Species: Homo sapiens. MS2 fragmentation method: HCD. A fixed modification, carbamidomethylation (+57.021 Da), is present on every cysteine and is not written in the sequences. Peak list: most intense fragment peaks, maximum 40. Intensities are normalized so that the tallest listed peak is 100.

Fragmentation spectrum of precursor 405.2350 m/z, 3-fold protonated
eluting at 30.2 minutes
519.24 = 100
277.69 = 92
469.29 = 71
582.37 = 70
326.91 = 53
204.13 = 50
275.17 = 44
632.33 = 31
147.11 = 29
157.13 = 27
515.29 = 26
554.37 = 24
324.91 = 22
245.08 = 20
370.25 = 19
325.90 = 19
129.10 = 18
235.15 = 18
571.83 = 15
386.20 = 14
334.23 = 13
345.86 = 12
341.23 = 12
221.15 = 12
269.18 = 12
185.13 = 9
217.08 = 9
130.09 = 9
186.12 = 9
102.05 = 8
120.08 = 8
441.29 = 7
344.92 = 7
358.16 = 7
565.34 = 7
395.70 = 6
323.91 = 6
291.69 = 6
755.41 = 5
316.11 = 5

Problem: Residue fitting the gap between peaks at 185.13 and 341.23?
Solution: Between the peaks lies a gap of 156.10, matching arginine (R), for which the residue mass is 156.10.

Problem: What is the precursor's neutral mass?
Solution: 1212.683 Da; that is (m/z − 1.00728) times 3.

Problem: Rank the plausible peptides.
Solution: AIRQILDEAGK (confidence 99%)

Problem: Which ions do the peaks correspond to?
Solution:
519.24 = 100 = y5
277.69 = 92 = ?
469.29 = 71 = b4
582.37 = 70 = b5
326.91 = 53 = ?
204.13 = 50 = y2
275.17 = 44 = y3
632.33 = 31 = y6
147.11 = 29 = y1
157.13 = 27 = a2
515.29 = 26 = y9++
554.37 = 24 = a5
324.91 = 22 = ?
245.08 = 20 = int DE
370.25 = 19 = ?
325.90 = 19 = ?
129.10 = 18 = y1-H2O
235.15 = 18 = b4++
571.83 = 15 = y10++
386.20 = 14 = y4-H2O
334.23 = 13 = ?
345.86 = 12 = ?
341.23 = 12 = b3
221.15 = 12 = ?
269.18 = 12 = ?
185.13 = 9 = b2
217.08 = 9 = int DE-CO
130.09 = 9 = y1-NH3
186.12 = 9 = y2-H2O
102.05 = 8 = imm. E
120.08 = 8 = ?
441.29 = 7 = a4
344.92 = 7 = ?
358.16 = 7 = int LDE
565.34 = 7 = b5-NH3
395.70 = 6 = ?
323.91 = 6 = ?
291.69 = 6 = b5++
755.41 = 5 = ?
316.11 = 5 = int DEA

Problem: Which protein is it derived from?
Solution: Vinculin (VCL, P18206), residues 298 to 308.

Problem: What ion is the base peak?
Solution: m/z 519.24: y5, the last 5 residues (DEAGK), charge 1+.

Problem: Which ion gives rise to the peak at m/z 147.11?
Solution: At m/z 147.11 the ion is y1, which denotes the last residue (K), charge 1+.

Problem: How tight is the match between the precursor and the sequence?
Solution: The calculated m/z is 405.2348, so the error is +0.4 ppm.